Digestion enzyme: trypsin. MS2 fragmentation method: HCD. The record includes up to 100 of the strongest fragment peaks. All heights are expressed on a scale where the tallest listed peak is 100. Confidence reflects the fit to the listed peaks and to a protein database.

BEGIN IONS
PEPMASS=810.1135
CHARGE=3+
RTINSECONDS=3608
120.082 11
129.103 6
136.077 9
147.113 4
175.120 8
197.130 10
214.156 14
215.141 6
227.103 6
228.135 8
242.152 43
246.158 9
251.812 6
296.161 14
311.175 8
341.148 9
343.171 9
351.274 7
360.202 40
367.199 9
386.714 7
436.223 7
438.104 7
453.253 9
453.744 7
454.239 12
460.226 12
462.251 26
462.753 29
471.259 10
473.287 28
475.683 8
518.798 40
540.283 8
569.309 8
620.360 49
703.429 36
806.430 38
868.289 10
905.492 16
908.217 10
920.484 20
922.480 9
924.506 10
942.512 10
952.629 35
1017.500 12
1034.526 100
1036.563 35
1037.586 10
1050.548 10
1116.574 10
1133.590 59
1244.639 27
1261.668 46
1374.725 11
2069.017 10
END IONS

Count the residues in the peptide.
21 residues in total.

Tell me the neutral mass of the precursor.
The value is 2427.319 Da, the product of (m/z − 1.00728) and 3.

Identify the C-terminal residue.
R, that is, arginine.

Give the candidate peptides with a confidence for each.
QIAAQTNLTLLQVNNWFINAR - very high, 99%

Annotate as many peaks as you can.
y8+ = 1034.526, y9+ = 1133.590, y5+ = 620.360, y10+ = 1261.668, b2+ = 242.152, y3+ = 360.202, y6+ = 806.430, y4+ = 473.287, y10-NH3+ = 1244.639, y7+ = 920.484, b3-NH3+ = 296.161, a2+ = 214.156, y8-NH3+ = 1017.500, y11+ = 1374.725, Imm-F = 120.082, b10-NH3+ = 1037.586, y9-NH3+ = 1116.574, internal-LT-H2O = 197.130, y3-NH3+ = 343.171, b4-NH3+ = 367.199, y2+ = 246.158, y1+ = 175.120, internal-NL = 228.135, internal-LT = 215.141

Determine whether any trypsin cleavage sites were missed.
None.

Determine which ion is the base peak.
Peak at m/z 1034.526, assigned y8+: the last 8 residues (NNWFINAR), charge 1+.